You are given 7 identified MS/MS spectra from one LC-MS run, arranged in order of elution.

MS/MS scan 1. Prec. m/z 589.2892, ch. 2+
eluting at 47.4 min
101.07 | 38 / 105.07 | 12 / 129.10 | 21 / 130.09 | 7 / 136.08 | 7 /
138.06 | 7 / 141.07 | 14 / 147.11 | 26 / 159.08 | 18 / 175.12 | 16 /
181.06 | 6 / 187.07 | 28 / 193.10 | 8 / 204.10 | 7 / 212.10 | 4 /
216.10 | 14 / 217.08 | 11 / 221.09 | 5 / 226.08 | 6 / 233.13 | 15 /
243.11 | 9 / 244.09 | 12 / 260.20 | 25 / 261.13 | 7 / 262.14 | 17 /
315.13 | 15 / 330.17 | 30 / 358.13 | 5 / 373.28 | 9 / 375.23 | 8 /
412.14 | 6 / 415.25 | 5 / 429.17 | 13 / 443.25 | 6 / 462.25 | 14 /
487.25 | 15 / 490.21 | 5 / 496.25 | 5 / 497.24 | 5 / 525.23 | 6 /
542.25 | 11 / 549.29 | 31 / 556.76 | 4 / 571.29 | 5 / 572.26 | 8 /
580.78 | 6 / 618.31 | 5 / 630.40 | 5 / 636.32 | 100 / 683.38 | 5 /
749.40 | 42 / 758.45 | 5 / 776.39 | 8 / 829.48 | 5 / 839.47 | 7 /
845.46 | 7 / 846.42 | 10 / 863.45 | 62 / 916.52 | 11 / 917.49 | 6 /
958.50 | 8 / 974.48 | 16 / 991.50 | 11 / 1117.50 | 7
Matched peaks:
| m/z | ion |
|---|---|
| 147.11 | y1 +K |
| 262.14 | y2 +D |
| 375.23 | y3 +L |
| 462.25 | y4 +S |
| 549.29 | y5 +S |
| 636.32 | y6 +S |
| 749.40 | y7 +L |
| 863.45 | y8 +N |
| 991.50 | y9 +Q |
| 496.25 | y9(2+) |
| 187.07 | b2 +AD |
| 315.13 | b3 +Q |
| 429.17 | b4 +N |
| 542.25 | b5 +L |
| 129.10 | y1-18 |
| 130.09 | y1-17 |
| 618.31 | y6-18 |
| 846.42 | y8-17 |
| 974.48 | y9-17 |
| 487.25 | y9-18(2+) |
| 412.14 | b4-17 |
| 525.23 | b5-17 |
| 159.08 | a2 |
| 580.78 | prec-17(2+) |
| 216.10 | DQ-28 internal |
| 243.11 | QN internal |
| 244.09 | DQ internal |
| 358.13 | DQN internal |
| 101.07 | Q immonium |
Ranked matches:
* ADQNLSSSLDK 99%
Calculated monoisotopic mass: 1176.5622 Da

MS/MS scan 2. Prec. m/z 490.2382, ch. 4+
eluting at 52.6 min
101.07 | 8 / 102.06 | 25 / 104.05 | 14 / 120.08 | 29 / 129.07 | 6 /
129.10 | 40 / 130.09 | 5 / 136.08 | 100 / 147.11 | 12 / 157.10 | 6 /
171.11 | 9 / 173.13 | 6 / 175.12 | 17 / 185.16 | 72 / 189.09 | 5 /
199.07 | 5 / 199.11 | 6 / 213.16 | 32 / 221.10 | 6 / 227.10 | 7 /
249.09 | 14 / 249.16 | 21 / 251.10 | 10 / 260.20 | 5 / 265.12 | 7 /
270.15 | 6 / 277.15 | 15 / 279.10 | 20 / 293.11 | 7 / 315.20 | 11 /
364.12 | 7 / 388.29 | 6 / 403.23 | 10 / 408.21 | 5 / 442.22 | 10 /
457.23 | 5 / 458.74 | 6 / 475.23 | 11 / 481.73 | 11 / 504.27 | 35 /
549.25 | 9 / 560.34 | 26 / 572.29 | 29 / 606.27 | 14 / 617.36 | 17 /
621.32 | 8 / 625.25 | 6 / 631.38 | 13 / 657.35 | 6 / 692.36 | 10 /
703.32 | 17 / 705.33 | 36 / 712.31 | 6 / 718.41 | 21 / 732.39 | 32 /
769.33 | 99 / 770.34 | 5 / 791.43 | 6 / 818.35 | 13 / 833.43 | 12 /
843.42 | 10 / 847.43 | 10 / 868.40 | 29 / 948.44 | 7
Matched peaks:
| m/z | ion |
|---|---|
| 147.11 | y1 +K |
| 388.29 | y3 +LK |
| 560.34 | y5 +GD |
| 631.38 | y6 +A |
| 718.41 | y7 +S |
| 199.11 | b2 +TP |
| 948.44 | b8 |
| 129.10 | y1-18 |
| 130.09 | y1-17 |
| 270.15 | b5-18(2+) |
| 171.11 | a2 |
| 102.06 | E immonium |
| 120.08 | F immonium |
| 136.08 | Y immonium |
Ranked matches:
* TPEKTDEFYESAGDLKK 90%
Calculated monoisotopic mass: 1956.9317 Da
Probable co-eluting peptide: YDMPC(cam)PAK/2 at m/z 491.21, with b2 279.10, y3 315.20, y5 572.29, y6 703.32, y7 818.35

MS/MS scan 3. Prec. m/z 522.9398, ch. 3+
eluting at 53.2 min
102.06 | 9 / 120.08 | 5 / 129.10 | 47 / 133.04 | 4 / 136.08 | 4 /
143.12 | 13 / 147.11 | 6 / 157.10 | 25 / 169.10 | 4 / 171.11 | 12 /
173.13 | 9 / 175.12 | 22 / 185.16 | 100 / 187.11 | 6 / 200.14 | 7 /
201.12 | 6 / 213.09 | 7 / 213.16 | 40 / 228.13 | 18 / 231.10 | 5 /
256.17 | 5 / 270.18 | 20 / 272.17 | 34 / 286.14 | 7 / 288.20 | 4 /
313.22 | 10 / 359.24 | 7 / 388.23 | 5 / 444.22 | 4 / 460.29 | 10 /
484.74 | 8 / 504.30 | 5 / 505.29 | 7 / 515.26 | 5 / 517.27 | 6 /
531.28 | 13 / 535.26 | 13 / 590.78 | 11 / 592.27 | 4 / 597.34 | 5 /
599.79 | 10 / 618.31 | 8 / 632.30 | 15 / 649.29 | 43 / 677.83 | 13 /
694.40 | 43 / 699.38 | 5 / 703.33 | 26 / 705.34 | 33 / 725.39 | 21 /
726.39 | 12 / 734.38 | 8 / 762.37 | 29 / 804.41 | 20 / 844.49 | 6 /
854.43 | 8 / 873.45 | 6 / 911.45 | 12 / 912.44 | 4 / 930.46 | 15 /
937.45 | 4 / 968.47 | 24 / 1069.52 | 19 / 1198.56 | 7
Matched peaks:
| m/z | ion |
|---|---|
| 175.12 | y1 +R |
| 288.20 | y2 +I |
| 359.24 | y3 +A |
| 460.29 | y4 +T |
| 597.34 | y5 +H |
| 694.40 | y6 +P |
| 854.43 | y7 +C(cam) |
| 911.45 | y8 +G |
| 968.47 | y9 +G |
| 484.74 | y9(2+) |
| 1069.52 | y10 +T |
| 535.26 | y10(2+) |
| 1198.56 | y11 +E |
| 599.79 | y11(2+) |
| 677.83 | y13(2+) +GV |
| 213.16 | b2 +IV |
| 270.18 | b3 +G |
| 590.78 | y11-18(2+) |
| 185.16 | a2 |
| 517.27 | prec-17(3+) |
| 129.10 | VG-28 internal |
| 157.10 | VG internal |
| 213.09 | ET-18 internal |
| 231.10 | ET internal |
| 256.17 | VGV internal |
| 286.14 | GVE internal |
| 102.06 | E immonium |
| 133.04 | C(cam) immonium |
Ranked matches:
* IVGVETGGC(cam)PHTAIR 99%
Calculated monoisotopic mass: 1565.7984 Da
Probable co-eluting peptide: LGGLADEAAAR/2 at m/z 522.28, with b2 171.11, b3 228.13, y4 388.23, y6 632.30, y7 703.33, y9 873.45, y10 930.46

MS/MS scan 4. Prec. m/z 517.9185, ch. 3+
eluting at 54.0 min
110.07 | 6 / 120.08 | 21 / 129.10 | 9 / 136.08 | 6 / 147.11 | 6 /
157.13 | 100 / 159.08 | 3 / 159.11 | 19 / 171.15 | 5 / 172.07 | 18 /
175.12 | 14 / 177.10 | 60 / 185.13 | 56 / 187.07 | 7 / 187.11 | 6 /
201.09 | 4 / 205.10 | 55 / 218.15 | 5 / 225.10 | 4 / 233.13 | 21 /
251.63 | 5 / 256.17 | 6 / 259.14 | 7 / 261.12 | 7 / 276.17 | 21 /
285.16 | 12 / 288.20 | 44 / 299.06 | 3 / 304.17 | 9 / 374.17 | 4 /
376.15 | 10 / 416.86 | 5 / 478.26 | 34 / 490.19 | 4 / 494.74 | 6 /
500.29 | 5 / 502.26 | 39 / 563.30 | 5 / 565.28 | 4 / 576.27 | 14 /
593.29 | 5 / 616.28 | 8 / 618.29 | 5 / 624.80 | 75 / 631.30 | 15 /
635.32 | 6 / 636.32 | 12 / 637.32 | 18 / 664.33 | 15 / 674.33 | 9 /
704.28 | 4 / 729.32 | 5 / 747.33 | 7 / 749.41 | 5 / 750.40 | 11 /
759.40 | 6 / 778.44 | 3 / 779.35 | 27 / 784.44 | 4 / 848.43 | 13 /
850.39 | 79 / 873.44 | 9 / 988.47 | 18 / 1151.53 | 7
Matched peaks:
| m/z | ion |
|---|---|
| 175.12 | y1 +R |
| 276.17 | y2 +T |
| 502.26 | y4 +PE |
| 251.63 | y4(2+) |
| 631.30 | y5 +E |
| 759.40 | y6 +K |
| 873.44 | y7 +N |
| 988.47 | y8 +D |
| 494.74 | y8(2+) |
| 1151.53 | y9 +Y |
| 576.27 | y9(2+) |
| 624.80 | y10(2+) +P |
| 416.86 | y10(3+) |
| 674.33 | y11(2+) +V |
| 205.10 | b2 +GF |
| 304.17 | b3 +V |
| 259.14 | y2-17 |
| 616.28 | y10-17(2+) |
| 177.10 | a2 |
| 376.15 | PYD internal |
| 618.29 | PYDNK internal |
| 747.33 | PYDNKE internal |
| 120.08 | F immonium |
| 136.08 | Y immonium |
Ranked matches:
* GFVPYDNKEPETR 99%
Calculated monoisotopic mass: 1550.7365 Da
Probable co-eluting peptide: ALADADPYAK/2 at m/z 517.76, with y1 147.11, b2 185.13, y2 218.15, b3 256.17, y4 478.26, y5 593.29, y6 664.33, y7 779.35, y8 850.39

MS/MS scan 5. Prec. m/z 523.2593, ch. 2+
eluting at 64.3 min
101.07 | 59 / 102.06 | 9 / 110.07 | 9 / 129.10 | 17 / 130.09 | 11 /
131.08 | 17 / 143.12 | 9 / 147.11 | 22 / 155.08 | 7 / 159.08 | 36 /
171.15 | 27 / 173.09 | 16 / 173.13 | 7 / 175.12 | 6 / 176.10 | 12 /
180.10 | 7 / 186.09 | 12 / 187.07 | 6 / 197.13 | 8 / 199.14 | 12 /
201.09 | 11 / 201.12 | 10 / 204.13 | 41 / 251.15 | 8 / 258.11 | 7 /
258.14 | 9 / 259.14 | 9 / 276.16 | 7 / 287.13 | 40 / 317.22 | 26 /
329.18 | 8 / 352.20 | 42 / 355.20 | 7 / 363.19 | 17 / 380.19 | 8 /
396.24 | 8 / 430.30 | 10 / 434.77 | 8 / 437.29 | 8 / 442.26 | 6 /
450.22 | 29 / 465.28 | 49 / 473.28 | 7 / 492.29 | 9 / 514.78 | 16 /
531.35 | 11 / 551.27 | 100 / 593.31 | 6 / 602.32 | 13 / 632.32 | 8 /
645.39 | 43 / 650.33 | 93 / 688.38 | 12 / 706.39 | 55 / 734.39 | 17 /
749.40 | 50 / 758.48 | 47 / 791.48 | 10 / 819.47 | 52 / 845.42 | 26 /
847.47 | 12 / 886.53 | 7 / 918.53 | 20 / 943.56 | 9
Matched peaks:
| m/z | ion |
|---|---|
| 175.12 | y1 +R |
| 473.28 | y4 +NLA |
| 602.32 | y5 +E |
| 845.42 | y7 +GW |
| 201.09 | b2 +AE |
| 258.11 | b3 +G |
| 173.09 | a2 |
| 102.06 | E immonium |
Ranked matches:
* AEGWENLAR 90%
Calculated monoisotopic mass: 1044.4989 Da
Probable co-eluting peptide: ITHLPSGIVVTSSEK/3 at m/z 523.29, with y1 147.11, y2 276.16, b3 352.20, y3 363.19, y4 450.22, b4 465.28, y5 551.27, y6 650.33, b7 706.39, y7 749.40, b8 819.47, b9 918.53

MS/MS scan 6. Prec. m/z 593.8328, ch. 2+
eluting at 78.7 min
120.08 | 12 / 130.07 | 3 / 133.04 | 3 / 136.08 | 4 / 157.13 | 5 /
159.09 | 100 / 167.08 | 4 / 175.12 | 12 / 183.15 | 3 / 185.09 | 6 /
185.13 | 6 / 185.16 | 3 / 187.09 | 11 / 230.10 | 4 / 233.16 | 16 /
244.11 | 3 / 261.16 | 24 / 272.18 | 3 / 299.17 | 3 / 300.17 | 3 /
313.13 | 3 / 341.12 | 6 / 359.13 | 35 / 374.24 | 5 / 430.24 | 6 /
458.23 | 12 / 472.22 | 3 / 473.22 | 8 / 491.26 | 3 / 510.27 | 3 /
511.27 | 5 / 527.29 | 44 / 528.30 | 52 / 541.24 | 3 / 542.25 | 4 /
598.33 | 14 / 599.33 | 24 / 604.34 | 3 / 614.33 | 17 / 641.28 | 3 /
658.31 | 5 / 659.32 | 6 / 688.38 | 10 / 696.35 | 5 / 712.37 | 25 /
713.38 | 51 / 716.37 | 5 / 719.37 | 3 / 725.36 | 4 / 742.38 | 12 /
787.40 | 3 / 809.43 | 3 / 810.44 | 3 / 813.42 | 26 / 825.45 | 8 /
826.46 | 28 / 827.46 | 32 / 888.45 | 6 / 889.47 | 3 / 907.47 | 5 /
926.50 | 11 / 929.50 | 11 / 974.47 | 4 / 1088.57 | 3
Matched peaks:
| m/z | ion |
|---|---|
| 175.12 | y1 +R |
| 458.23 | y4 +PAD |
| 614.33 | y6 +GV |
| 742.38 | y7 +Q |
| 813.42 | y8 +A |
| 926.50 | y9 +I |
| 261.16 | b2 +FL |
| 374.24 | b3 +I |
| 725.36 | y7-17 |
| 233.16 | a2 |
| 120.08 | F immonium |
Ranked matches:
* FLIAQGVPADR 99%
Calculated monoisotopic mass: 1185.6506 Da
Probable co-eluting peptide: DGWLNAPPGTR/2 at m/z 592.30, with b3 359.13, y4 430.24, b4 472.22, y5 527.29, y6 598.33, y7 712.37, y8 825.45

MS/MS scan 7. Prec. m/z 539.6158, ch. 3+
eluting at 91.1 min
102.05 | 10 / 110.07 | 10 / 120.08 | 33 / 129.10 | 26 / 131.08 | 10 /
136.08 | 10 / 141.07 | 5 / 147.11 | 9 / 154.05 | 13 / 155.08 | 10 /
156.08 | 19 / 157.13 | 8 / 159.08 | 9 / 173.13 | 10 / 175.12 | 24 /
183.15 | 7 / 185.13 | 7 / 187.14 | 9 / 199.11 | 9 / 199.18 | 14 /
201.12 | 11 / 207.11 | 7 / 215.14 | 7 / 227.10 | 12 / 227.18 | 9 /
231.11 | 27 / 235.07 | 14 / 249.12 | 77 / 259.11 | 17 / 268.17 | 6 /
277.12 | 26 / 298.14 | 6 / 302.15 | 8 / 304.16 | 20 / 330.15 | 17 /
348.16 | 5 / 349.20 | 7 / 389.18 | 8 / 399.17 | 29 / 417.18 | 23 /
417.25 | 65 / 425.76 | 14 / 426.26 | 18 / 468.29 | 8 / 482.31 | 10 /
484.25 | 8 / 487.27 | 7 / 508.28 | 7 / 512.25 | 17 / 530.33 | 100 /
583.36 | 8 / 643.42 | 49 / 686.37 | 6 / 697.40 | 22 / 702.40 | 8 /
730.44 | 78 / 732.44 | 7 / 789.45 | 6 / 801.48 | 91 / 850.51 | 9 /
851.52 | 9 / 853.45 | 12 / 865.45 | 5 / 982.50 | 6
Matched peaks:
| m/z | ion |
|---|---|
| 156.08 | y1 +H |
| 487.27 | y4 +FLA |
| 697.40 | y6 +PL |
| 349.20 | y6(2+) |
| 235.07 | b2 +SM(ox) |
| 102.05 | E immonium |
| 110.07 | H immonium |
| 120.08 | F immonium |
Ranked matches:
* SM(ox)VEETKVPLFLAH 90%
Calculated monoisotopic mass: 1615.8280 Da
Probable co-eluting peptide: EFASLIIER/2 at m/z 539.30, with y1 175.12, b2 277.12, y2 304.16, b3 348.16, y3 417.25, y4 530.33, y5 643.42, y6 730.44, y7 801.48

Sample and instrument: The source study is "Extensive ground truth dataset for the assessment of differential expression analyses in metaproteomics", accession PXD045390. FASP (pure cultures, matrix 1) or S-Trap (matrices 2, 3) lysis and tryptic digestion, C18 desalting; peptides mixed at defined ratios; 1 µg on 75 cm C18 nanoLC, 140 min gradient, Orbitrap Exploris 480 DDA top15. Enzyme used for proteolysis: trypsin. For these measurements the instrument was Orbitrap Exploris 480 and fragmentation was done by HCD.